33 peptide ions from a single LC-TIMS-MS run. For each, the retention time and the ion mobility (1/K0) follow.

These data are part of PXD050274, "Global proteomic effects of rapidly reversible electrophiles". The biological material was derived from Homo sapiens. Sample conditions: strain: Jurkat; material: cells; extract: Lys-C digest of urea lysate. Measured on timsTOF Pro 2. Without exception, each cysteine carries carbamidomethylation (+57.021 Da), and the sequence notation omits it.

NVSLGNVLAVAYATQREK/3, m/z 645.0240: 40.0 min, 1/K0 0.916
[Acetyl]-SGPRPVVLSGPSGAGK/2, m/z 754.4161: 26.9 min, 1/K0 0.990
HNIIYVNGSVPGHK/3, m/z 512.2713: 23.9 min, 1/K0 0.815
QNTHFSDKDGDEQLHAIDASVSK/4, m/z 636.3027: 24.8 min, 1/K0 0.888
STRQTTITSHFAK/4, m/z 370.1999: 18.2 min, 1/K0 0.704
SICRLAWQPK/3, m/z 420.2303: 26.7 min, 1/K0 0.749
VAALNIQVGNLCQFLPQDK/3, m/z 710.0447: 45.2 min, 1/K0 0.840
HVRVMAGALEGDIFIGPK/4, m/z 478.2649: 34.6 min, 1/K0 0.808
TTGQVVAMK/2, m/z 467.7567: 19.6 min, 1/K0 0.771
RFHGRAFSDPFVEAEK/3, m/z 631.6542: 25.8 min, 1/K0 0.878
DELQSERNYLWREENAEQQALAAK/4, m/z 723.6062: 35.1 min, 1/K0 0.919
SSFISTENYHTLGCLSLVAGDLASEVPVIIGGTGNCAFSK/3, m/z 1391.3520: 54.8 min, 1/K0 1.202
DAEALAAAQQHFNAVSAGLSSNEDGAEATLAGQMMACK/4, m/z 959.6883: 42.4 min, 1/K0 1.172
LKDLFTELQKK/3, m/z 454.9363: 29.4 min, 1/K0 0.739
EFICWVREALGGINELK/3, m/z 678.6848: 49.2 min, 1/K0 0.909
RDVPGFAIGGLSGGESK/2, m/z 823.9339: 31.3 min, 1/K0 1.042
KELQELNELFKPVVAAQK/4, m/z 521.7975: 35.8 min, 1/K0 0.756
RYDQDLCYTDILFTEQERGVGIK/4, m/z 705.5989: 38.3 min, 1/K0 0.894
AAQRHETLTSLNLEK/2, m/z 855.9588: 23.4 min, 1/K0 1.065
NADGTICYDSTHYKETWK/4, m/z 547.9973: 25.5 min, 1/K0 0.813
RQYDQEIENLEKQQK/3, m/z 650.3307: 24.5 min, 1/K0 0.900
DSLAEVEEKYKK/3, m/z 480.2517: 23.9 min, 1/K0 0.724
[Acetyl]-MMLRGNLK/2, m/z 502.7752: 31.6 min, 1/K0 0.835
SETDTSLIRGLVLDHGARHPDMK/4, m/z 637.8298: 30.7 min, 1/K0 0.873
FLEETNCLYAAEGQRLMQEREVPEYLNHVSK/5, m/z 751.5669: 36.6 min, 1/K0 0.933
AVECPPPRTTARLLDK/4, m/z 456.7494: 22.5 min, 1/K0 0.756
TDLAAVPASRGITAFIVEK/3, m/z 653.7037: 38.6 min, 1/K0 0.923
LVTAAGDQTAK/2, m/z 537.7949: 16.7 min, 1/K0 0.830
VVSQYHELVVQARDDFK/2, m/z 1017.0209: 30.2 min, 1/K0 1.190
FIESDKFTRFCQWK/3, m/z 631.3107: 31.6 min, 1/K0 0.879
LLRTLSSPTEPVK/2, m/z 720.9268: 24.9 min, 1/K0 0.995
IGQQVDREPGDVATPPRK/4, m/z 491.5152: 19.4 min, 1/K0 0.793
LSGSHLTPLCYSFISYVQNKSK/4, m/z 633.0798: 38.0 min, 1/K0 0.894